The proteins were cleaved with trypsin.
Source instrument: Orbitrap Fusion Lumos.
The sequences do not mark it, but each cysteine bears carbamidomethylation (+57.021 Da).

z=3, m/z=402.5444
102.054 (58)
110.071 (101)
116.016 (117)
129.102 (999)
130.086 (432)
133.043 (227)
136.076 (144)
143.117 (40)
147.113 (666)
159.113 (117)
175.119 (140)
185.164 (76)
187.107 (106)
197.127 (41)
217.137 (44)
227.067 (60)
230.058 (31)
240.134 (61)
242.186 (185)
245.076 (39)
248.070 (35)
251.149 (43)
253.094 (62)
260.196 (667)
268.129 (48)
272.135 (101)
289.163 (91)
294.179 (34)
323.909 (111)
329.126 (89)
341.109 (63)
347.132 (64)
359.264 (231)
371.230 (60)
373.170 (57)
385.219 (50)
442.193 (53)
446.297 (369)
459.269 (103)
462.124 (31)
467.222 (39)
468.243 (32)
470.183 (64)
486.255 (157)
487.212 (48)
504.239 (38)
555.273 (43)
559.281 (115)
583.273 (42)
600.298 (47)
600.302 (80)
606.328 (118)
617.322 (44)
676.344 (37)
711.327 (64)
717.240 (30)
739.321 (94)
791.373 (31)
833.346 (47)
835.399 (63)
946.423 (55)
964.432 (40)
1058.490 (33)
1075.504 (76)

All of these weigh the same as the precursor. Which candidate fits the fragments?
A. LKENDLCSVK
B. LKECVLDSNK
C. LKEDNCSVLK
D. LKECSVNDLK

LKEDNCSVLK, option C.

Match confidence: 0.99
Ions assigned:
147.113,y1
260.196,y2
359.264,y3
446.297,y4
606.328,y5
835.399,y7
964.432,y8
242.186,b2
371.230,b3
486.255,b4
600.298,b5
946.423,b8
129.102,y1-H2O
130.086,y1-NH3
1075.504,y9-NH3
468.243,b4-H2O
583.273,b5-NH3
159.113,internal SV-CO
187.107,internal SV
227.067,internal ED-H2O
230.058,internal CS-H2O
245.076,internal ED
248.070,internal CS
373.170,internal KED
487.212,internal KEDN
102.054,immonium E
133.043,immonium C(cam)